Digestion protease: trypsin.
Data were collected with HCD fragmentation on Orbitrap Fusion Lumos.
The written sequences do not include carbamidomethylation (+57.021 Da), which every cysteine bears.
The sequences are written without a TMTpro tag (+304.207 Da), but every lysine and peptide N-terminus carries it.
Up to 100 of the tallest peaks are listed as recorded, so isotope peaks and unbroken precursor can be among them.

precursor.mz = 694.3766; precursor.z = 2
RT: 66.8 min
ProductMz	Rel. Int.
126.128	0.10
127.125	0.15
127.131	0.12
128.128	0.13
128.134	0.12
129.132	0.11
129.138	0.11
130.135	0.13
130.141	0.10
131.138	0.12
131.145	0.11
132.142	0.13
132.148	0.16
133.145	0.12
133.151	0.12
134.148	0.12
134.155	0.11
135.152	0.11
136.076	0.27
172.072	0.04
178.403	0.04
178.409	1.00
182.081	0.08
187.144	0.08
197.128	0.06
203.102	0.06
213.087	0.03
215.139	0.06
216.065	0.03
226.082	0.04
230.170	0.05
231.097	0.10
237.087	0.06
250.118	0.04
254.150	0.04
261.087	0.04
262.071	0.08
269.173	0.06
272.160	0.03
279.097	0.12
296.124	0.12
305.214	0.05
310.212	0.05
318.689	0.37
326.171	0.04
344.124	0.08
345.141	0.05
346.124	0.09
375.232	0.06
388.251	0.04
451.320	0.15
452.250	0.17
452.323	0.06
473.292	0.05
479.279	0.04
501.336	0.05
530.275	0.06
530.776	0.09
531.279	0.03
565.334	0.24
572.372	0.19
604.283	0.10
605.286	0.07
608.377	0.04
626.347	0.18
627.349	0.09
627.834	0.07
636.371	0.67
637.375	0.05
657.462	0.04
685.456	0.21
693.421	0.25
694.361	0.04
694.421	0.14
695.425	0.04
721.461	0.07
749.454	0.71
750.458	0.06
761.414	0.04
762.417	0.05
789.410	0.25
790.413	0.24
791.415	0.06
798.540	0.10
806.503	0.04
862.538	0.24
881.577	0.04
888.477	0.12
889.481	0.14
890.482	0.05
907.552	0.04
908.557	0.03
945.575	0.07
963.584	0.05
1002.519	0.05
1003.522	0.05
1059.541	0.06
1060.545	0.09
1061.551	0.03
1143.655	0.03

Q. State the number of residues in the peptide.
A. It contains 9 residues.

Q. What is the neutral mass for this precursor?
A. In daltons, 1386.739, from (m/z − 1.00728) × 2.

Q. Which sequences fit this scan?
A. M(+15.99)IAILTENY
How sure: secure

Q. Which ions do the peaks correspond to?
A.
| m/z | ion |
|---|---|
| 126.128 | tag reporter |
| 127.125 | tag reporter |
| 127.131 | tag reporter |
| 128.128 | tag reporter |
| 128.134 | tag reporter |
| 129.132 | tag reporter |
| 129.138 | tag reporter |
| 130.135 | tag reporter |
| 130.141 | tag reporter |
| 131.138 | tag reporter |
| 131.145 | tag reporter |
| 132.142 | tag reporter |
| 132.148 | tag reporter |
| 133.145 | tag reporter |
| 133.151 | tag reporter |
| 134.148 | tag reporter |
| 134.155 | tag reporter |
| 135.152 | tag reporter |
| 136.076 | immonium Y |
| 182.081 | y1 |
| 279.097 | y2-NH3 |
| 296.124 | y2 |
| 305.214 | intact tag |
| 345.141 | TEN internal |
| 452.250 | b1 |
| 501.336 | b2-CH4SO |
| 565.334 | b2 |
| 572.372 | b3-CH4SO |
| 608.377 | a3 |
| 636.371 | b3 |
| 637.375 | b3 M+1 |
| 685.456 | b4-CH4SO |
| 721.461 | a4 |
| 749.454 | b4 |
| 750.458 | b4 M+1 |
| 798.540 | b5-CH4SO |
| 862.538 | b5 |
| 945.575 | b6-H2O |
| 963.584 | b6 |